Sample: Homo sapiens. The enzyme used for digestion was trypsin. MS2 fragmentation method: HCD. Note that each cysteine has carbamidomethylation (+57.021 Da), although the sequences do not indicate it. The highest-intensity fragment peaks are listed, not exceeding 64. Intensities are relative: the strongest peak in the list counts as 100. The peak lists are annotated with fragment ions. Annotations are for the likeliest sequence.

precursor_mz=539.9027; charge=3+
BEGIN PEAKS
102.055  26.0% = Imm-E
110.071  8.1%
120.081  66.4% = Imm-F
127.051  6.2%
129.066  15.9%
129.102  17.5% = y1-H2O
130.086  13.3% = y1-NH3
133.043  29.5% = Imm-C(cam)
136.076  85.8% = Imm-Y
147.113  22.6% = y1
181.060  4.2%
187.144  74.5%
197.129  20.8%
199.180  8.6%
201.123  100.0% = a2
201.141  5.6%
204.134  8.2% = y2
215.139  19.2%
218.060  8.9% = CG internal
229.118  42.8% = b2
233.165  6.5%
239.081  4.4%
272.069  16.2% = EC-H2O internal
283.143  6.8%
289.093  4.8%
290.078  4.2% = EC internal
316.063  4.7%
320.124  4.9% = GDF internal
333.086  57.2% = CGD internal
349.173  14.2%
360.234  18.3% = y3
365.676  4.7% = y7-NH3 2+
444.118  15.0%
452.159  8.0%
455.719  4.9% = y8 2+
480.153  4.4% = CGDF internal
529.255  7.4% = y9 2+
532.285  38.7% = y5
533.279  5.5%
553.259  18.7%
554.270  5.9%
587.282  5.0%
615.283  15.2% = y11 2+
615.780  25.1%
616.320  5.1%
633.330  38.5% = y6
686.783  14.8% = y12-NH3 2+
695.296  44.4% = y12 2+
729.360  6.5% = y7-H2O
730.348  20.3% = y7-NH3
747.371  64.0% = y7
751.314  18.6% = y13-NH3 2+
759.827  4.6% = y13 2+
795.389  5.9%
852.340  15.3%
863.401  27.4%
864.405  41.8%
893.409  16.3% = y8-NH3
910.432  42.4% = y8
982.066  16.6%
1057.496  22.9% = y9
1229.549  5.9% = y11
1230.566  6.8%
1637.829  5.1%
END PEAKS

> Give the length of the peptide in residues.
Number of residues: 14.

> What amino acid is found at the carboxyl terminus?
That is lysine (K).

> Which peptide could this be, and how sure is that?
VECGDFYNTGDRGK, 0.99

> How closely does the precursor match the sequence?
Error -1.6 ppm vs. calculated m/z 539.9036.

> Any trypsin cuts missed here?
Uncut after R12; total 1.

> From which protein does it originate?
Acyl-coenzyme A synthetase ACSM1, mitochondrial (ACSM1, Q08AH1), residues 442 to 455.

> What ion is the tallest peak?
For m/z 201.123, the assignment is a2: the first 2 residues (VE), charge 1+, minus CO.